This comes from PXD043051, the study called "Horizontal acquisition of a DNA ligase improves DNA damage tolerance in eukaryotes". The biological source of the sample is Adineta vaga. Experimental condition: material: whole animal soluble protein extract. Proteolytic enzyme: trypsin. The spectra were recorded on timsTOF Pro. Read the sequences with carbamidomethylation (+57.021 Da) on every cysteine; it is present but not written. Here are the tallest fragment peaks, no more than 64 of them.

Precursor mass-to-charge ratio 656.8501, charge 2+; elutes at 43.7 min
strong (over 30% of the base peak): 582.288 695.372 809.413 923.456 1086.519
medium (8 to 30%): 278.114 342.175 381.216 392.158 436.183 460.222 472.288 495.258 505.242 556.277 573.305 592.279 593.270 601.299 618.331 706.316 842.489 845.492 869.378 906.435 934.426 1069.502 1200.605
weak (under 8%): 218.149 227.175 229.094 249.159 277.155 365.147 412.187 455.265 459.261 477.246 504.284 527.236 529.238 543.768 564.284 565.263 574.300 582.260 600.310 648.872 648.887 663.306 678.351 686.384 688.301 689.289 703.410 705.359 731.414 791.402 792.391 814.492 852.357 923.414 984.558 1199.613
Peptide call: LLYNNISNYAK (50%) / ILYNNISNYAK (50%)
Leucine and isoleucine cannot be told apart here.
Precursor neutral mass: 1311.686 Da
Annotated peaks, taking the likeliest candidate:
- y5, 582.29
- y9, 1086.52
- y8, 923.46
- y7, 809.41
- y6, 695.37
- y4, 495.26
- y8-NH3, 906.44
- b5-NH3, 601.30
- y9-NH3, 1069.50
- internal YN, 278.11
- internal YNN, 392.16
- b5, 618.33
- internal LYNN, 505.24
- internal SNYA, 436.18
- internal NNI, 342.18
- y3, 381.22
- b2, 227.18
- y4-H2O, 477.25
- internal NN, 229.09
- y5-NH3, 565.26
- b6, 731.41
- y10^2, 600.31
- y9^2, 543.77
- y2, 218.15
- y7-NH3, 792.39
- b4, 504.28
- internal LY-CO, 249.16
- internal SNY, 365.15
- y10, 1199.61
- internal LY, 277.16
- y6-NH3, 678.35
- y7-H2O, 791.40
- y5-H2O, 564.28